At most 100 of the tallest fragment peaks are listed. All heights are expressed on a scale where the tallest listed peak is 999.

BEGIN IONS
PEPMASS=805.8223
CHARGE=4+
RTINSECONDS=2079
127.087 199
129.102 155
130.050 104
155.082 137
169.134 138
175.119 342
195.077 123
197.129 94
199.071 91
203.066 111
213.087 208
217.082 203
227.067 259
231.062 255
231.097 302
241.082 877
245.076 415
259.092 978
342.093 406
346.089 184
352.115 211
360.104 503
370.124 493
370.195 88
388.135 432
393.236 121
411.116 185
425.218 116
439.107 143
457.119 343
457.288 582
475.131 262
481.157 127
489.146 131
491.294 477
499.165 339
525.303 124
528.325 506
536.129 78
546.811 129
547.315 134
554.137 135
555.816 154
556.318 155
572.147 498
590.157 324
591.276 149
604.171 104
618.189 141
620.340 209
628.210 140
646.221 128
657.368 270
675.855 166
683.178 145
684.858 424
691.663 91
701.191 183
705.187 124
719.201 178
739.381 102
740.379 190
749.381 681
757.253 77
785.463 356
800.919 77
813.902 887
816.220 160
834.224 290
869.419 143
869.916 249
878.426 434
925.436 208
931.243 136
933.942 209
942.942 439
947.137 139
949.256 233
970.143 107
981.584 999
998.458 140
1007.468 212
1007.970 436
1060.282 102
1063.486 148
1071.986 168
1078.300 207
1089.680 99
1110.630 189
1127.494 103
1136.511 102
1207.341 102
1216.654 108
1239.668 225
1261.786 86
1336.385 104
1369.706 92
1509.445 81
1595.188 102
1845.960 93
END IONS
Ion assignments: 175.12 = y1 +R, 457.29 = y4 +PGK, 528.33 = y5 +A, 657.37 = y6 +E, 785.46 = y7 +K, 393.24 = y7++, 981.58 = y9 +PV, 491.29 = y9++, 1110.63 = y10 +E, 555.82 = y10++, 1239.67 = y11 +E, 620.34 = y11++, 684.86 = y12++ +E, 749.38 = y13++ +E, 813.90 = y14++ +E, 878.43 = y15++ +E, 942.94 = y16++ +E, 1007.47 = y17++ +E, 1071.99 = y18++ +E, 1136.51 = y19++ +E, 245.08 = b2 +ED, 360.10 = b3 +D, 475.13 = b4 +D, 590.16 = b5 +D, 719.20 = b6 +E, 834.22 = b7 +D, 949.26 = b8 +D, 1078.30 = b9 +E, 1207.34 = b10 +E, 1336.39 = b11 +E, 546.81 = y10-H2O++, 675.86 = y12-H2O++, 740.38 = y13-H2O++, 869.42 = y15-H2O++, 869.92 = y15-NH3++, 933.94 = y16-H2O++, 998.46 = y17-H2O++, 1127.49 = y19-H2O++, 227.07 = b2-H2O, 342.09 = b3-H2O, 457.12 = b4-H2O, 572.15 = b5-H2O, 701.19 = b6-H2O, 816.22 = b7-H2O, 931.24 = b8-H2O, 1060.28 = b9-H2O, 217.08 = a2, 127.09 = internal-PG-CO, 155.08 = internal-PG, 169.13 = internal-PV-CO, 197.13 = internal-PV, 203.07 = internal-DD-CO, 231.06 = internal-DD, 231.10 = internal-EE-CO, 241.08 = internal-EE-H2O, 259.09 = internal-EE, 346.09 = internal-DDD, 370.12 = internal-EEE-H2O, 388.14 = internal-EEE, 489.15 = internal-EDDE, 525.30 = internal-PVKEA, 547.32 = y10-H2O++ M+1, 556.32 = y10++ M+1, 1007.97 = y17++ M+1
Peptide: EDDDDEDDEEEEEEEEEEPVKEAPGKR (99%)
Modifications: none | Formula: C127H190N32O66 | Precursor error: +3.3 ppm | Measured neutral mass: 3219.260 Da | Order not shown by the fragments: E1-D2, P19-V20, P24-K26

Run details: The sample derives from Homo sapiens. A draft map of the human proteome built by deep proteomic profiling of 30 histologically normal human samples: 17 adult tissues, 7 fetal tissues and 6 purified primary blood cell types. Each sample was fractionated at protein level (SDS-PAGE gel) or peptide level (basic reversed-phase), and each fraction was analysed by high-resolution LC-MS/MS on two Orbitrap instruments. Experimental condition: clinical group: histologically normal; time: adult; material: pancreas; extract: basic reversed-phase peptide fractionation; method: basic reversed-phase fractionation, LTQ Orbitrap Elite; fraction: 08. Fragmentation method: HCD.